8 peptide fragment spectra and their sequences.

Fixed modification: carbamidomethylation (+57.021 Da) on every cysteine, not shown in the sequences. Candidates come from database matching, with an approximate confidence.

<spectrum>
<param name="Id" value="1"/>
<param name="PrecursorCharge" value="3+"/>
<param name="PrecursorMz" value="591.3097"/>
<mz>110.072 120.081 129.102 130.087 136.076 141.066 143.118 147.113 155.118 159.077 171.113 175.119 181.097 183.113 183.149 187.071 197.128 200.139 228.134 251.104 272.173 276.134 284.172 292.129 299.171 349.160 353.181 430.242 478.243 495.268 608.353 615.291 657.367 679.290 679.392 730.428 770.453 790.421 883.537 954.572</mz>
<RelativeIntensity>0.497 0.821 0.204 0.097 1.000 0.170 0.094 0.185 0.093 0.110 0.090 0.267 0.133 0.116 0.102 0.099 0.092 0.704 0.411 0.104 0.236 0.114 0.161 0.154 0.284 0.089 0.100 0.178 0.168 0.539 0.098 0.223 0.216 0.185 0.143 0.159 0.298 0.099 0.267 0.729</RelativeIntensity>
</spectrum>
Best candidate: ADYQQLVFQALPNHK
Estimated confidence: 90%
Precursor error: +1.1 ppm | Cleavages seen: 6 of 14 | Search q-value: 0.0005 | Residues whose order the peaks leave open: A1-D2, Y3-Q9, P12-N13
Assigned peaks:
y1 147.113
y2 284.172
y4 495.268
y5 608.353
y6 679.392
b2 187.071
y1-18 129.102
y1-17 130.087
y4-17 478.243
y7-17 790.421
a2 159.077
FQ internal 276.134
YQ internal 292.129
PNH internal 349.160
Imm-H 110.072
Imm-F 120.081
Imm-Y 136.076

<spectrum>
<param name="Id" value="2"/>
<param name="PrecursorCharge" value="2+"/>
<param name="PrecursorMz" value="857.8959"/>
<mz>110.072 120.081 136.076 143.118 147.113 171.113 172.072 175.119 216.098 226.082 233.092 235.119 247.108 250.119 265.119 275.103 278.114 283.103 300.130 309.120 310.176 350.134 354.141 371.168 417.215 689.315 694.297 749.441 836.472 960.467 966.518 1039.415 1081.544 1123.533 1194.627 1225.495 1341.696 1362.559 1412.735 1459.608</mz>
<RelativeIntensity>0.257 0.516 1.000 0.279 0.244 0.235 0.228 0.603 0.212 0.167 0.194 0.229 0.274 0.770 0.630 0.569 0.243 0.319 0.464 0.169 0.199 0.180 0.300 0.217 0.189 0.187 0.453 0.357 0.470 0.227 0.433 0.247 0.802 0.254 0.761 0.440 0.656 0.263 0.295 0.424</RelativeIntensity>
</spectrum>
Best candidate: EYGLEYTGLTDYYK
Estimated confidence: 90%
Precursor error: -0.1 ppm | Cleavages seen: 6 of 13 | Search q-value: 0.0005 | Residues whose order the peaks leave open: E1-G3, L4-E5, T7-L9, T10-Y12
Assigned peaks:
y1 147.113
y2 310.176
y5 689.315
y8 960.467
y9 1123.533
b3 350.134
b2-18 275.103
a2 265.119
Imm-Y 136.076

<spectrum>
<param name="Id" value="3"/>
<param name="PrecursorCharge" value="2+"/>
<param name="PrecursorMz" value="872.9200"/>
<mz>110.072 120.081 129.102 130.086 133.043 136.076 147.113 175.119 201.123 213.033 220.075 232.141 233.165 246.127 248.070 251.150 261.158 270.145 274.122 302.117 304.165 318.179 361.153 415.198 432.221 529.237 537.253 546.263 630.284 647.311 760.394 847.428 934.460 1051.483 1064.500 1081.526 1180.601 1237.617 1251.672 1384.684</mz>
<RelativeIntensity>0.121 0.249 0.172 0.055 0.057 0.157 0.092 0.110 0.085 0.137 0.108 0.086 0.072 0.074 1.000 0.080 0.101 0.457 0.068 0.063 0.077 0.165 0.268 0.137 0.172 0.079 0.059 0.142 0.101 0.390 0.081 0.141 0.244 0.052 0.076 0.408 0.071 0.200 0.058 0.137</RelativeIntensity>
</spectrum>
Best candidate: SCIFGVFSSITNNGNK
Estimated confidence: 99%
Precursor error: +0.2 ppm | Cleavages seen: 14 of 15 | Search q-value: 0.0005 | Species: Spodoptera frugiperda | Residues whose order the peaks leave open: S1-C2
Assigned peaks:
y1 147.113
y2 261.158
y3 318.179
y4 432.221
y5 546.263
y6 647.311
y7 760.394
y8 847.428
y9 934.460
y10 1081.526
y11 1180.601
y12 1237.617
y13 1384.684
b2 248.070
b3 361.153
y1-18 129.102
y1-17 130.086
y4-17 415.198
y5-17 529.237
y6-17 630.284
y10-17 1064.500
a2 220.075
SI internal 201.123
CI-28 internal 246.127
CI internal 274.122
FGV internal 304.165
Imm-F 120.081
Imm-C(cam) 133.043

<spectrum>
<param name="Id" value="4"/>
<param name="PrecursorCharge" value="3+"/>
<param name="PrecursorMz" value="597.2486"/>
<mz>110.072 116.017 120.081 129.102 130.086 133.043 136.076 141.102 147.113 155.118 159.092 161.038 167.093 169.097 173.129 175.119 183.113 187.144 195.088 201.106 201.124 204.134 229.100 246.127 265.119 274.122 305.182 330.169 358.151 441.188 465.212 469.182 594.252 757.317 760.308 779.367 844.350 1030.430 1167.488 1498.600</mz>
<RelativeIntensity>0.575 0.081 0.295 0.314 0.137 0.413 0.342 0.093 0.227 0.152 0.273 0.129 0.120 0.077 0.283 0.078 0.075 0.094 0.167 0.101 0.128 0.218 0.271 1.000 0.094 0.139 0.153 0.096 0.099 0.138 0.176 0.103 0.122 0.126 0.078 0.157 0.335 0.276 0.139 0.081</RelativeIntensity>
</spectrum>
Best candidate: CLEYGHWSYECTGK
Estimated confidence: 99%
Precursor error: +0.2 ppm | Cleavages seen: 10 of 13 | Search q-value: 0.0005 | Residues whose order the peaks leave open: C1-L2, E3-G5
Assigned peaks:
y1 147.113
y2 204.134
y3 305.182
y4 465.212
y5 594.252
y6 757.317
y7 844.350
y8 1030.430
y9 1167.488
b2 274.122
b6 760.308
y1-18 129.102
y1-17 130.086
y12-18 1498.600
a1 133.043
a2 246.127
GH-28 internal 167.093
GH internal 195.088
YGH internal 358.151
Imm-H 110.072
Imm-Y 136.076
Imm-W 159.092

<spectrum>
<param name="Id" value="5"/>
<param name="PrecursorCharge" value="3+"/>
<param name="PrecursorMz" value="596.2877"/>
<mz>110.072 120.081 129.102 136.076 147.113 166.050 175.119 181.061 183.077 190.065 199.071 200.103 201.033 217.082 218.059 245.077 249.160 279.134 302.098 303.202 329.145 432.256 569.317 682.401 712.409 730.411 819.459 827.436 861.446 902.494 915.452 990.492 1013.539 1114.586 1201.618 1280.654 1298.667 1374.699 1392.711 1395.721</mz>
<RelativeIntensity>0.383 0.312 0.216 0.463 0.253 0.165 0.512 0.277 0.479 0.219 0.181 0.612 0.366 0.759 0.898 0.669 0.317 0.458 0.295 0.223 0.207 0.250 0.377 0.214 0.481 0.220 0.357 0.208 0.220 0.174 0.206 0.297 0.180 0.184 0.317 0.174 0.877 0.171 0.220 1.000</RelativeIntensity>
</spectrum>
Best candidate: GCIGTFNAM[+15.9949]HLHSGLR
Estimated confidence: 90%
Precursor error: +0.5 ppm | Cleavages seen: 6 of 15 | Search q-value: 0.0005 | Residues whose order the peaks leave open: G1-C2, I3-M9, S13-L15
Assigned peaks:
y1 175.119
y4 432.256
y5 569.317
y6 682.401
y7 819.459
b2 218.059
y8-64 902.494
y13-64 1392.711
a2 190.065
Imm-H 110.072
Imm-F 120.081

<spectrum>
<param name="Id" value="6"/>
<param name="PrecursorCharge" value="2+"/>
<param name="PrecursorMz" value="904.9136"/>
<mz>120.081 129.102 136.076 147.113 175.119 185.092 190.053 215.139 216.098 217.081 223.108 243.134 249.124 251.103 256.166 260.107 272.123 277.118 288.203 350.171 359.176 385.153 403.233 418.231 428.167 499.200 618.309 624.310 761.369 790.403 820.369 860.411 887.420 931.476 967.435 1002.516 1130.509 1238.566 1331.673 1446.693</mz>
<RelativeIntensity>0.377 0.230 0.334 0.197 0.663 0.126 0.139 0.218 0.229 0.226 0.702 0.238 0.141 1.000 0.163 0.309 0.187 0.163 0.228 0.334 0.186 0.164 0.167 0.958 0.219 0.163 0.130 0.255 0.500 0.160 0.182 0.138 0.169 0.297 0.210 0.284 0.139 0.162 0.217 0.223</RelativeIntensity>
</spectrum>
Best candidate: SYVLDTYFSDAEPSSK
Estimated confidence: 99%
Precursor error: -1.4 ppm | Cleavages seen: 8 of 15 | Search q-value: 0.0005 | Residues whose order the peaks leave open: S1-Y2, L4-T6, S9-D10, A11-E12, P13-S15
Assigned peaks:
y1 147.113
y4 418.231
y6 618.309
y8 820.369
y9 967.435
y10 1130.509
b2 251.103
b3 350.171
y1-18 129.102
a2 223.108
PS internal 185.092
DT internal 217.081
PSS internal 272.123
Imm-F 120.081
Imm-Y 136.076

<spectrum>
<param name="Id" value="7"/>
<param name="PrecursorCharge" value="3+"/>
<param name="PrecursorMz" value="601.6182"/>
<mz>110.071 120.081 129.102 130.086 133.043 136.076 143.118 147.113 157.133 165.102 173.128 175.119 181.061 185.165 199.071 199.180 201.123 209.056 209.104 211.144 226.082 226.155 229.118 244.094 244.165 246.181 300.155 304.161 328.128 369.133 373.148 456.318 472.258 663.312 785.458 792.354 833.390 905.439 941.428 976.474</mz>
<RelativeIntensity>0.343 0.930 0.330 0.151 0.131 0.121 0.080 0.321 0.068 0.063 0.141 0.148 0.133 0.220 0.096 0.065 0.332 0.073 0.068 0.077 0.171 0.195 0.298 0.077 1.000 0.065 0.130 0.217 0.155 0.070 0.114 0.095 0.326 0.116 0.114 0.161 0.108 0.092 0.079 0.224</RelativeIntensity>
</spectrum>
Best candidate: ENFCCAHVSLIPMPK
Estimated confidence: 90%
Precursor error: +0.8 ppm | Cleavages seen: 5 of 14 | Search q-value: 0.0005 | Species: Spodoptera frugiperda | Residues whose order the peaks leave open: E1-N2, F3-V8, S9-I11, P12-M13
Assigned peaks:
y1 147.113
y2 244.165
y4 472.258
y7 785.458
b2 244.094
y1-18 129.102
y1-17 130.086
y2-18 226.155
b2-18 226.082
b3-18 373.148
SL-28 internal 173.128
SL internal 201.123
AH internal 209.104
IP internal 211.144
CAH internal 369.133
Imm-H 110.071
Imm-F 120.081
Imm-C(cam) 133.043

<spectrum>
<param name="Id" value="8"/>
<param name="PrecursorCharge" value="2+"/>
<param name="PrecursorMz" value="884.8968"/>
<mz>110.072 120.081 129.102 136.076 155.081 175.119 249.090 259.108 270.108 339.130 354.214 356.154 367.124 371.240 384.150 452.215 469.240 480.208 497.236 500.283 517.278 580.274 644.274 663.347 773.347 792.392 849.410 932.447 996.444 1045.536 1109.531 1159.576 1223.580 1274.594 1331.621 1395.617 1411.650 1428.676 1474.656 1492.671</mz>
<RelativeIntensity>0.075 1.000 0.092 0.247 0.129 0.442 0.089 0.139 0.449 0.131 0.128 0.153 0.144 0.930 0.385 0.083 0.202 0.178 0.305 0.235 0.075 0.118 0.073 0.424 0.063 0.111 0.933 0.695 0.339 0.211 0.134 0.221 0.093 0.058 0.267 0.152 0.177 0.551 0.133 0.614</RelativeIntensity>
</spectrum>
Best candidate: [+42.0106]-SFPGDNLM[+15.9949]GEYEPVR
Estimated confidence: 99%
Precursor error: +0.9 ppm | Cleavages seen: 11 of 14 | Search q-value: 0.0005 | Residues whose order the peaks leave open: S1-F2, G4-D5, P13-V14
Assigned peaks:
y1 175.119
y3 371.240
y4 500.283
y5 663.347
y6 792.392
y7 849.410
y8 996.444
y9 1109.531
y10 1223.580
y12 1395.617
y13 1492.671
b7 773.347
y3-17 354.214
y8-64 932.447
y9-64 1045.536
y10-64 1159.576
y11-64 1274.594
y12-64 1331.621
y13-64 1428.676
y13-18 1474.656
b2-18 259.108
PG internal 155.081
PGD internal 270.108
PGDN internal 384.150
PGDNL internal 497.236
PGDNLM[+15.9949] internal 644.274
Imm-F 120.081
Imm-Y 136.076

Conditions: Species listed for the study: Spodoptera frugiperda and Trichoplusia ni. The digestion used trypsin. Charge deconvolution was applied to those fragments whose charge was readable.